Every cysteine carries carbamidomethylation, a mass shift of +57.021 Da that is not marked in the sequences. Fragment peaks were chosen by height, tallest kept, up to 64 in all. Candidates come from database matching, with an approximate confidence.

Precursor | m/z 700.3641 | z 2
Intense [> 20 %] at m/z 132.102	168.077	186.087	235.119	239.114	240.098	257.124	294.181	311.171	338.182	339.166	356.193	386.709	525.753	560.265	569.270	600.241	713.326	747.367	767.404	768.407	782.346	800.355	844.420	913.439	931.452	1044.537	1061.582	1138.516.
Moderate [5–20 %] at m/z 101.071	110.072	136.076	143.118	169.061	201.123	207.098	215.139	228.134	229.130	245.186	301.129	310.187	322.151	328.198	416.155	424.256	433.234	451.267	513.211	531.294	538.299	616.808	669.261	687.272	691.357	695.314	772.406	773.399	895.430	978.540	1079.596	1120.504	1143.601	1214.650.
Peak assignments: 101.071 -> a1; 110.072 -> H immonium; 132.102 -> y1; 136.076 -> Y immonium; 168.077 -> b2-18; 169.061 -> b2-17; 186.087 -> b2; 201.123 -> internal IS; 228.134 -> internal GAV; 229.130 -> a3; 235.119 -> internal PH; 239.114 -> b3-18; 240.098 -> b3-17; 245.186 -> y2; 257.124 -> b3; 301.129 -> internal HY; 322.151 -> internal SPH; 328.198 -> a4; 338.182 -> b4-18; 339.166 -> b4-17; 356.193 -> b4; 386.709 -> b8-18(2+); 416.155 -> internal HYD; 451.267 -> b5-18; 513.211 -> internal PHYD; 525.753 -> b10-18(2+); 538.299 -> b6-18; 569.270 -> b11-18(2+); 600.241 -> internal PHYDS; 691.357 -> precursor-18(2+); 713.326 -> internal PHYDSL; 747.367 -> y6; 772.406 -> b8-18; 773.399 -> b8-17; 844.420 -> y7; 913.439 -> y8-18; 931.452 -> y8; 1044.537 -> y9; 1138.516 -> b11-17; 1143.601 -> y10; 1214.650 -> y11
Suggested sequence: QGAVISPHYDSLL 99%
Bonds covered: 8 of 12
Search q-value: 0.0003
Source protein: Pyruvate carboxylase, mitochondrial (PC, P11498)
Precursor neutral mass: 1398.714 Da
Stretches of unproven order: Q1-G2, H8-S11

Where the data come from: The sample originates from Homo sapiens. The protease used was chymotrypsin. Instrument: Q Exactive Plus, HCD.